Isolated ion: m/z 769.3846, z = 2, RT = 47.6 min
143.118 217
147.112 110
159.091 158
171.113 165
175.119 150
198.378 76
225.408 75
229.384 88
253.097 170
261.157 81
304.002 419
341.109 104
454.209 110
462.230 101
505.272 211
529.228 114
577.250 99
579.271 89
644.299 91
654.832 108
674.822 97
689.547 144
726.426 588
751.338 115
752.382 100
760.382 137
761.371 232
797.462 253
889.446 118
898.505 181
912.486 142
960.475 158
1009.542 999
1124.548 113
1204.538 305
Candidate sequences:
- GLENDPDAPAAQLAR, probability 0.99
Mods: none; Precursor error: +0.9 ppm; Intensity explained: 46%; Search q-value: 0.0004; Protein: Proprotein convertase subtilisin/kexin type 1 inhibitor (PCSK1N, F6Q794); Peptide ends: one end was not made by the enzyme; Order not fixed by the main ion series: G1-L2, E3-D5, P9-A14
What each peak is:
143.118 217 a2
147.112 110 ?
159.091 158 ?
171.113 165 b2
175.119 150 y1
198.378 76 ?
225.408 75 ?
229.384 88 ?
253.097 170 ?
261.157 81 ?
304.002 419 ?
341.109 104 ?
454.209 110 ?
462.230 101 ?
505.272 211 y10 2+
529.228 114 b5
577.250 99 ?
579.271 89 ?
644.299 91 ?
654.832 108 ?
674.822 97 ?
689.547 144 ?
726.426 588 y7
751.338 115 ?
752.382 100 ?
760.382 137 precursor-H2O 2+
761.371 232 ?
797.462 253 y8
889.446 118 ?
898.505 181 ?
912.486 142 y9
960.475 158 ?
1009.542 999 y10
1124.548 113 ?
1204.538 305 ?

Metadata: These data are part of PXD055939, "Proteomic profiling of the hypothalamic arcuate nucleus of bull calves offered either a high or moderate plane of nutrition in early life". This one is from Bos taurus. The sample: material: hypothalamic arcuate nucleus. Protease used: trypsin. The fragmentation method was HCD, and the measurements were made on Q Exactive HF.